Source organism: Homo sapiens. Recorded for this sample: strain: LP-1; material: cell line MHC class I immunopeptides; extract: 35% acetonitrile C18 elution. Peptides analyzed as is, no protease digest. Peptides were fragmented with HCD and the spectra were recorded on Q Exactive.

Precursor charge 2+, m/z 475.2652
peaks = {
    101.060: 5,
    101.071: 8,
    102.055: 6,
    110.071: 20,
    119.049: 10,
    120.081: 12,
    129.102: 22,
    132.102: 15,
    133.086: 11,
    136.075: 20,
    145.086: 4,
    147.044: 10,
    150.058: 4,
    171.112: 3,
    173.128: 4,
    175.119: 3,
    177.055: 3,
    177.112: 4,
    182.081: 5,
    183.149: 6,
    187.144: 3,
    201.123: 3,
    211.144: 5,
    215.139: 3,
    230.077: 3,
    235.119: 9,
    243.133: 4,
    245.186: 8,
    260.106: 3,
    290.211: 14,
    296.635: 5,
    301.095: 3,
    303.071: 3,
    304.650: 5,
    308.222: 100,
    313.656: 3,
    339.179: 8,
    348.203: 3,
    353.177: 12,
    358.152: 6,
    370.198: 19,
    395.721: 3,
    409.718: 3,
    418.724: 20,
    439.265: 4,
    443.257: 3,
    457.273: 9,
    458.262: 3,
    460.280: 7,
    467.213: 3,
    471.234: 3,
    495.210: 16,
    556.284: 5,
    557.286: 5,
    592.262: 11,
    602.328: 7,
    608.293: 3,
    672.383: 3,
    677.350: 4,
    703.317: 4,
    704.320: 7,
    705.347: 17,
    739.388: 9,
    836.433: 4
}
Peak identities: 110.071 imm H, 132.102 y1, 136.075 imm Y, 183.149 a2, 211.144 b2, 245.186 y2, 348.203 b3, 353.177 b6++, 358.152 internal-HYG, 370.198 y6++, 409.718 b7++, 418.724 y7++, 439.265 y4, 471.234 internal-YGHI, 495.210 internal-HYGH, 592.262 internal-PHYGH, 602.328 y5, 677.350 a6, 705.347 b6, 739.388 y6, 836.433 y7
Interpretation: LPHYGHIL
Match confidence: 99%
Elemental formula: C46H68N12O10
Calculated monoisotopic mass: 948.5181 Da
Precursor mass error: -2.4 ppm
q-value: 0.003
Protein: Isoleucine--tRNA ligase, cytoplasmic (IARS1, P41252)
Residues: 53-60